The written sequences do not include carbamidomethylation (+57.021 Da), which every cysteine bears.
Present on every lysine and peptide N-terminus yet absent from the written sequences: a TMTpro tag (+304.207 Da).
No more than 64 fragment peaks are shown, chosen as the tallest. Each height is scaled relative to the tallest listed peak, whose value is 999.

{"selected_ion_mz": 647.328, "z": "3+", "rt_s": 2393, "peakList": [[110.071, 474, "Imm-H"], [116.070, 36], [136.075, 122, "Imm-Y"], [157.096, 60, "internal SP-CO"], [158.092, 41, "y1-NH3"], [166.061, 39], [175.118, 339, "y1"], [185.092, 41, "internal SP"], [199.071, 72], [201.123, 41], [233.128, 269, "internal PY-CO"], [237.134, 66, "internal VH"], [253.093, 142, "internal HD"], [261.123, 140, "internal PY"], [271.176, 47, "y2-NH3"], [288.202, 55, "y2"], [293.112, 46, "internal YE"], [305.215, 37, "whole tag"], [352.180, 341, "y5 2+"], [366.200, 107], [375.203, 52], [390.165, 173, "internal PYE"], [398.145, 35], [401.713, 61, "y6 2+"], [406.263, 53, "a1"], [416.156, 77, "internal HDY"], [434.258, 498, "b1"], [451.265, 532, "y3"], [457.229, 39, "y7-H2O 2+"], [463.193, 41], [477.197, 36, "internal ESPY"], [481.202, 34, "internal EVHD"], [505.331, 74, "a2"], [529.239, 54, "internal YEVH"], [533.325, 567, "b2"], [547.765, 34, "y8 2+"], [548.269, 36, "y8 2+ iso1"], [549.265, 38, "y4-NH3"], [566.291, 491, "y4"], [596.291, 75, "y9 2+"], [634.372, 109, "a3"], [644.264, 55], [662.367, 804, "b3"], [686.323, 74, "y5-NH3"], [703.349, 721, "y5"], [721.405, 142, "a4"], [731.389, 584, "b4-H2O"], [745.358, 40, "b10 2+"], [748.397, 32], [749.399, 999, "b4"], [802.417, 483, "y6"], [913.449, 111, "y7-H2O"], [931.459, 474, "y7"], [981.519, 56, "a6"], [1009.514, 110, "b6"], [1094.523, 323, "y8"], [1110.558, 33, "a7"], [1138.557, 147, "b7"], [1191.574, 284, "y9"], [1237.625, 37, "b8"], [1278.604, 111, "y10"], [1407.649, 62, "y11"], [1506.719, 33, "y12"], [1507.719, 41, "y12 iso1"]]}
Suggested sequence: EVESPYEVHDYIR, probability 99%
Mods: only the fixed ones
Molecular formula: C81[13C]7H131N19[15N]2O28
Calculated mass: 1938.9648 Da
Bond coverage: 12 of 12
Protein: GRB10-interacting GYF protein 2 (GIGYF2, Q6Y7W6)
Residues: 1163-1175
Protein's organism: Homo sapiens
Precursor neutral mass: 1938.962 Da
Order not fixed by the main ion series: none

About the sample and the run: The sample comes from Homo sapiens. Sample conditions: material: cells. The digesting enzyme was trypsin. Fragmentation method: HCD.